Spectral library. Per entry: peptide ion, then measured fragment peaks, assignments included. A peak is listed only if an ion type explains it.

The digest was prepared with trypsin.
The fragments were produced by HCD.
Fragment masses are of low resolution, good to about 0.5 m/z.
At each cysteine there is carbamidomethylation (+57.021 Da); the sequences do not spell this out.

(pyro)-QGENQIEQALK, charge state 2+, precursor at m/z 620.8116
• 129.15 [27] y1-H2O
• 130.14 [33] y1-NH3
• 147.15 [50] y1
• 169.17 [24] b2
• 260.23 [33] y2
• 331.26 [38] y3
• 412.22 [26] b4
• 442.28 [24] y4-NH3
• 459.34 [25] y4
• 540.29 [41] b5
• 541.21 [10] b5 isotope
• 570.44 [100] y5-H2O
• 588.44 [49] y5
• 589.43 [17] y5 isotope
• 701.51 [50] y6
• 702.49 [13] y6 isotope
Est. probability: 0.99